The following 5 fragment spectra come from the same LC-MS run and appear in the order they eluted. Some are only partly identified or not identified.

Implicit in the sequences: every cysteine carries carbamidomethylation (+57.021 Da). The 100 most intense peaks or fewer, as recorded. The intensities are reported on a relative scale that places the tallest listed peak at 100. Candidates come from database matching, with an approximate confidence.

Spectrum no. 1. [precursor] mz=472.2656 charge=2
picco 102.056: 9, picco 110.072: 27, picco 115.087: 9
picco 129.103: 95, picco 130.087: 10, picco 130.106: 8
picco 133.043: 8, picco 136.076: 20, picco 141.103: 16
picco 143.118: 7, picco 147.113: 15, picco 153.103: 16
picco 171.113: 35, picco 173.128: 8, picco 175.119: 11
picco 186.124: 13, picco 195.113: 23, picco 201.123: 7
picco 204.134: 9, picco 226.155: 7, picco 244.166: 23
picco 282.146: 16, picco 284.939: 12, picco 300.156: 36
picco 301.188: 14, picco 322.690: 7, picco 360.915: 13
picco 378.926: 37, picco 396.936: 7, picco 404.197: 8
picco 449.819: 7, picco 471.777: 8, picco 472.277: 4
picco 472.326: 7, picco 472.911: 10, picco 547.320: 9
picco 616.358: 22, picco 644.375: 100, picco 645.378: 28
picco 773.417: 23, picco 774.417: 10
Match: (ac)-KEEILNR (40%)
Observed mass: 942.517 Da
Peak identities: 102.056 = imm E, 143.118 = a1, 171.113 = b1, 175.119 = y1, 282.146 = b2-18, 300.156 = b2, 322.690 = y5(2+), 644.375 = y5, 645.378 = y5 iso1, 773.417 = y6, 774.417 = y6 iso1

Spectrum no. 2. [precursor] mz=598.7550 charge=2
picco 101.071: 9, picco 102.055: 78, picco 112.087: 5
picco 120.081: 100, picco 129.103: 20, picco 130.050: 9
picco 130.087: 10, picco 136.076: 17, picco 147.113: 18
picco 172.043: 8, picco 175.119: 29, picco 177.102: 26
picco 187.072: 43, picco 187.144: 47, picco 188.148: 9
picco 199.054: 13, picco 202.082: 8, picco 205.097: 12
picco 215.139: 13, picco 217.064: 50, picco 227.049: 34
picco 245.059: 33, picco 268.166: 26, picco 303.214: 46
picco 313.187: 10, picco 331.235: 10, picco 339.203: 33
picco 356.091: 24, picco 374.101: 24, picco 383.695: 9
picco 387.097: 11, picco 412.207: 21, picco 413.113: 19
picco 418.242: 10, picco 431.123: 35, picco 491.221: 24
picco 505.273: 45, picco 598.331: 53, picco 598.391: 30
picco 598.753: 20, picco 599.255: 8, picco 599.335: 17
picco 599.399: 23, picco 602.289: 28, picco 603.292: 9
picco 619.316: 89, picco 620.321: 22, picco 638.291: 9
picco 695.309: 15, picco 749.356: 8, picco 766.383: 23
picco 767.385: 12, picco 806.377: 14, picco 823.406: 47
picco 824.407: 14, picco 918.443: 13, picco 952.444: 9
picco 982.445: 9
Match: none found
Observed mass: 1195.495 Da

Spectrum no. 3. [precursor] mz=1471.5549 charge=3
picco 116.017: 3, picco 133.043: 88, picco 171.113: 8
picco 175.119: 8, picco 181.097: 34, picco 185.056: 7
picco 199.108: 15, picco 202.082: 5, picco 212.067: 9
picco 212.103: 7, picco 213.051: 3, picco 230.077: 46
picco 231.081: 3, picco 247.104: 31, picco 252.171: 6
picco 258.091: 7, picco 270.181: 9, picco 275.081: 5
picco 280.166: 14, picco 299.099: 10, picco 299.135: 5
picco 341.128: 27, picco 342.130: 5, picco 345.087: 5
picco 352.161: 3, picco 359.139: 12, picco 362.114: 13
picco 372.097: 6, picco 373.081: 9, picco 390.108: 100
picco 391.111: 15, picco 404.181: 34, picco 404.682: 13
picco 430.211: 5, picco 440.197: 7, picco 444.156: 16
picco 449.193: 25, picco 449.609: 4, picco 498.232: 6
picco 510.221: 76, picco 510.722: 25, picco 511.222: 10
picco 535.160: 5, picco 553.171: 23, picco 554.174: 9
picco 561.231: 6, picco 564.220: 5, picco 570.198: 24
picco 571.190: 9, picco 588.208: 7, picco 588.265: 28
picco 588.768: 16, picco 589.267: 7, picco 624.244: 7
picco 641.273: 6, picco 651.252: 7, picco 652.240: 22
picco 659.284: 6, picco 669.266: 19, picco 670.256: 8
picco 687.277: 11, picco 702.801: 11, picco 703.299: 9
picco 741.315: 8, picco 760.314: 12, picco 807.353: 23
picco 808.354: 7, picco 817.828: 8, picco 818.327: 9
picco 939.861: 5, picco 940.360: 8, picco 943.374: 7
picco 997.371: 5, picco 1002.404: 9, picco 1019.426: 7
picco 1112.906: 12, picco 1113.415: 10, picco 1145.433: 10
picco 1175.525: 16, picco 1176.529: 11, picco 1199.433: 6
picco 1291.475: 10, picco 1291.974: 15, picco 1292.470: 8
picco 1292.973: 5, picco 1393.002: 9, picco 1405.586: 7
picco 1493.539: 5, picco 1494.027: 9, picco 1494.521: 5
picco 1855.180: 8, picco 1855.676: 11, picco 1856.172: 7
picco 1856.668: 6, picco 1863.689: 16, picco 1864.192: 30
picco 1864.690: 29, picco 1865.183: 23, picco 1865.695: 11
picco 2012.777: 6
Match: DNCPTVPNSAQQDSDSDGQGDACDEDDDNDGVPDSRDNCR (90%)
PTMs: only the fixed ones | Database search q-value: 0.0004 | Observed mass: 4411.643 Da
Peak identities: 133.043 = imm C(cam), 171.113 = int PT-28, 175.119 = y1, 181.097 = int PT-18, 199.108 = int PT, 202.082 = a2, 212.067 = b2-18, 212.103 = int PN, 213.051 = b2-17, 230.077 = b2, 231.081 = b2 iso1, 258.091 = int CP, 275.081 = int NC, 299.135 = int PNS, 341.128 = int CPT-18, 342.130 = int CPT-18 iso1, 359.139 = int CPT, 362.114 = a3, 372.097 = b3-18, 373.081 = b3-17, 390.108 = b3, 391.111 = b3 iso1, 404.181 = y6(2+), 404.682 = y6(2+) iso1, 449.193 = y3, 498.232 = int PNSAQ, 510.221 = y8(2+), 510.722 = y8(2+) iso1, 511.222 = y8(2+) iso2, 564.220 = y4, 570.198 = b5-18, 588.208 = b5, 588.265 = y10(2+), 588.768 = y10(2+) iso1, 589.267 = y10(2+) iso2, 659.284 = a6, 669.266 = b6-18, 670.256 = b6-17, 687.277 = b6, 702.801 = y12(2+), 703.299 = y12(2+) iso1, 760.314 = y13(2+), 807.353 = y6, 808.354 = y6 iso1, 817.828 = y14(2+), 818.327 = y14(2+) iso1, 939.861 = y16(2+), 940.360 = y16(2+) iso1, 997.371 = y17(2+), 1002.404 = y8-17, 1019.426 = y8, 1112.906 = y19(2+), 1113.415 = y19(2+) iso1, 1175.525 = y10, 1176.529 = y10 iso1, 1291.475 = y23(2+), 1291.974 = y23(2+) iso1, 1292.470 = y23(2+) iso2, 1292.973 = y23(2+) iso3, 1493.539 = y27(2+), 1855.180 = y34-17(2+), 1855.676 = y34-17(2+) iso1, 1856.172 = y34-17(2+) iso2, 1856.668 = y34-17(2+) iso3, 1863.689 = y34(2+), 1864.192 = y34(2+) iso1, 1864.690 = y34(2+) iso2, 1865.183 = y34(2+) iso3

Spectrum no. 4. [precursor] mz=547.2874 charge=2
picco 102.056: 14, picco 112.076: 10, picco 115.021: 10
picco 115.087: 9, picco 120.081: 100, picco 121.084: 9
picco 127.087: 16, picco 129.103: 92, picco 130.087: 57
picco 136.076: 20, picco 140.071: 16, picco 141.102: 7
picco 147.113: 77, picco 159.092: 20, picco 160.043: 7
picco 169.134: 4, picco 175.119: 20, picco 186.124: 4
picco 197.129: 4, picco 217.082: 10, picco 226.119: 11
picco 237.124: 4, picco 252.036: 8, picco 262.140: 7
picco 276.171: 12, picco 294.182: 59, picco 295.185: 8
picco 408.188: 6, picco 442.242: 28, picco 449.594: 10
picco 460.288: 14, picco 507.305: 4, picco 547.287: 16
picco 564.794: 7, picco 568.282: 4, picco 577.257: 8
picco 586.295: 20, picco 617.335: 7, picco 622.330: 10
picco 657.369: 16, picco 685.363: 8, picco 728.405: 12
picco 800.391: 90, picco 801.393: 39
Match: no confident match
Observed mass: 1092.560 Da

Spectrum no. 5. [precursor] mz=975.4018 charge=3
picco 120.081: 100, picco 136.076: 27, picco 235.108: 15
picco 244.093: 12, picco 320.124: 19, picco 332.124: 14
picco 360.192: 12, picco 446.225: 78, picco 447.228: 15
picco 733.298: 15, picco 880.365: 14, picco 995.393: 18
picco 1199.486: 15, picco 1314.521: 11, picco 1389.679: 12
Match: LTYAYFM(ox)GGEAGDAFDGFDFGDDPSDK (60%)
Observed mass: 2923.184 Da
Peak identities: 120.081 = imm F, 136.076 = imm Y, 235.108 = int YA, 244.093 = int GGE, 320.124 = int FDG, 360.192 = b3-18, 446.225 = y4, 447.228 = y4 iso1, 733.298 = y7, 880.365 = y8, 995.393 = y9, 1199.486 = y11, 1314.521 = y12

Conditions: This sample is of Equus caballus origin. The enzyme used for digestion was trypsin. Instrument: Q Exactive.